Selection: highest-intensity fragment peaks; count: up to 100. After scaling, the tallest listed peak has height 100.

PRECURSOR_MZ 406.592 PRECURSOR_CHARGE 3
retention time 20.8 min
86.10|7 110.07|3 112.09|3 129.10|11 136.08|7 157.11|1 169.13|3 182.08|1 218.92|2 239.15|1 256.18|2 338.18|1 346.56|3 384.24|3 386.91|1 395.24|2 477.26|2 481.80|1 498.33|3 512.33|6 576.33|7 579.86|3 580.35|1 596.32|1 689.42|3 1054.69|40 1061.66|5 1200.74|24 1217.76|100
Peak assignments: precursor (1217.76), imm. Y (136.08), y4-NH3 (576.33), imm. L/I (86.10), b4 (512.33), y8 (1061.66), y5-NH3 (689.42), b3 (384.24), imm. R-NH3 (112.09), b2 (256.18), y3-NH3 (477.26), y1 (182.08), b2-NH3 (239.15), y2 (338.18), y7++ (481.80)
Proposed peptide: RVQKLVRRY
Conf.: 0.99
Chemical formula: C54H96N20O12; Matched intensity: 60%; Backbone bonds with an ion: 6 of 8; Protein match: Xylosyltransferase 2 (XYLT2, Q9H1B5); Taxon: Homo sapiens

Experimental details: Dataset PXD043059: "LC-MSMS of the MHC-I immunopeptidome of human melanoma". organism=Homo sapiens. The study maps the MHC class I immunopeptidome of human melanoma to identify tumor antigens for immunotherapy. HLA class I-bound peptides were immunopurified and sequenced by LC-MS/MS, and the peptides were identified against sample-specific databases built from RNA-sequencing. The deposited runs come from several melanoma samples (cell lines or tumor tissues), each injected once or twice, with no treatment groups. Sample details: extract: MHC class I immunoprecipitated peptides. No enzymatic digestion preceded the measurement of these peptides. MS instrument: orbitrap.